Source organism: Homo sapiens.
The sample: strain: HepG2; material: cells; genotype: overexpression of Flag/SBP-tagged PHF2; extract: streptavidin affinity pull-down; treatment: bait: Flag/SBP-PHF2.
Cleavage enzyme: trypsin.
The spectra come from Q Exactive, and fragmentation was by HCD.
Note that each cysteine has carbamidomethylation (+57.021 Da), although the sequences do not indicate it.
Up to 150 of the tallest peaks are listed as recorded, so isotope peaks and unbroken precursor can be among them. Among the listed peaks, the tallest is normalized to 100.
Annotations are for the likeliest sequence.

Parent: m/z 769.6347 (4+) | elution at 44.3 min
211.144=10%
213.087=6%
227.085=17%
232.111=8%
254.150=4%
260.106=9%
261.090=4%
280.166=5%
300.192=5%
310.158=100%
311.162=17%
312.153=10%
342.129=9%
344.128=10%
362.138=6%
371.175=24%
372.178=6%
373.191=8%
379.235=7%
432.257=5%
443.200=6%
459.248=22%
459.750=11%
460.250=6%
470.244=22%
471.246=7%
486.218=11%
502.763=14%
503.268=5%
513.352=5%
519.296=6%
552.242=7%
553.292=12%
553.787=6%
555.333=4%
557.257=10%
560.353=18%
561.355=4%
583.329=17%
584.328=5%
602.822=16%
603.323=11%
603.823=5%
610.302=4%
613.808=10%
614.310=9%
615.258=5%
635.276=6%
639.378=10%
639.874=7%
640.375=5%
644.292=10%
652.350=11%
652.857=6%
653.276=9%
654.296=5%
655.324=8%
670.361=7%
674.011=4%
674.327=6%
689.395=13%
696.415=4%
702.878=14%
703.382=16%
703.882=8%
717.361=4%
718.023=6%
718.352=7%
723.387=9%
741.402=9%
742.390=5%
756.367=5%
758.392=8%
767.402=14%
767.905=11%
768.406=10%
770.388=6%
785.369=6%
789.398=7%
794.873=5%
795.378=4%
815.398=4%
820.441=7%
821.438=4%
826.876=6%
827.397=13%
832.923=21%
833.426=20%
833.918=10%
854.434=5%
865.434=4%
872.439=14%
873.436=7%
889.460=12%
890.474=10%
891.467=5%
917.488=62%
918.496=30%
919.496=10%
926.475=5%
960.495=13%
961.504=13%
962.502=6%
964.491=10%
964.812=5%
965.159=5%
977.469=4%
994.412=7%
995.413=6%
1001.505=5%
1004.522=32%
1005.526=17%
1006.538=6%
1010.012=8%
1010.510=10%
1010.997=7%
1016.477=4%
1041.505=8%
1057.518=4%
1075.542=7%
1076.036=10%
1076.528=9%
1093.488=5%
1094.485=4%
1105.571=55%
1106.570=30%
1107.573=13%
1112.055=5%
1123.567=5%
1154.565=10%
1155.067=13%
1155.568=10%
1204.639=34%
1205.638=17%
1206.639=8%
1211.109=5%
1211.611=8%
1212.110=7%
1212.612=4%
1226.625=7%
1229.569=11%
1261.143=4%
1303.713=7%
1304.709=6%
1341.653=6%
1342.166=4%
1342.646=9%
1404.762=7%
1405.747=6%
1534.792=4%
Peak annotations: 560.353 = y5; 689.395 = y6; 820.441 = y7; 917.488 = y8; 459.248 = y8 2+; 1004.522 = y9; 502.763 = y9 2+; 1105.571 = y10; 553.292 = y10 2+; 1204.639 = y11; 602.822 = y11 2+; 1303.713 = y12; 652.350 = y12 2+; 1404.762 = y13; 702.878 = y13 2+; 767.402 = y14 2+; 832.923 = y15 2+; 1010.012 = y16 2+; 1075.542 = y17 2+; 717.361 = y17 3+; 1154.565 = y19 2+; 1211.109 = y20 2+; 655.324 = b6; 926.475 = b9; 1057.518 = b10; 758.392 = y14-H2O 2+; 1001.505 = y16-NH3 2+; 827.397 = b13-H2O 2+; 977.469 = b16-NH3 2+; 211.144 = PL internal; 232.111 = CV-CO internal; 260.106 = CV internal; 261.090 = ME internal; 300.192 = VLS internal; 344.128 = MET-H2O internal; 362.138 = MET internal; 371.175 = PLC internal; 373.191 = LCV internal; 470.244 = PLCV internal; 486.218 = MK[Biotin] internal; 557.257 = AMK[Biotin] internal; 583.329 = PLCVL internal; 644.292 = SAMK[Biotin] internal; 670.361 = PLCVLS internal; 372.178 = PLC internal M+1; 459.750 = y8 2+ M+1; 460.250 = y8 2+ M+2; 471.246 = PLCV internal M+1; 503.268 = y9 2+ M+1; 561.355 = y5 M+1; 584.328 = PLCVL internal M+1; 603.323 = y11 2+ M+1; 603.823 = y11 2+ M+2; 652.857 = y12 2+ M+1; 703.382 = y13 2+ M+1; 703.882 = y13 2+ M+2; 767.905 = y14 2+ M+1; 768.406 = y14 2+ M+2; 821.438 = y7 M+1; 833.426 = y15 2+ M+1; 918.496 = y8 M+1; 919.496 = y8 M+2; 1005.526 = y9 M+1; 1006.538 = y9 M+2; 1010.510 = y16 2+ M+1; 1076.036 = y17 2+ M+1; 1076.528 = y17 2+ M+2; 1106.570 = y10 M+1; 1107.573 = y10 M+2; 1155.067 = y19 2+ M+1; 1155.568 = y19 2+ M+2; 1205.638 = y11 M+1; 1206.639 = y11 M+2; 1211.611 = y20 2+ M+1; 1212.110 = y20 2+ M+2; 1212.612 = y20 2+ M+3; 1304.709 = y12 M+1
Peptide call: GQPLCVLSAMK[Biotin]METVVTSPMEGTVRK
Est. probability: 90%
Formula: C130H223N35O40S5
Calculated mass: 3074.5095 Da
Precursor mass error: +0.1 ppm
Share of listed intensity explained: 61%
Protein: Pyruvate carboxylase, mitochondrial (PC, P11498)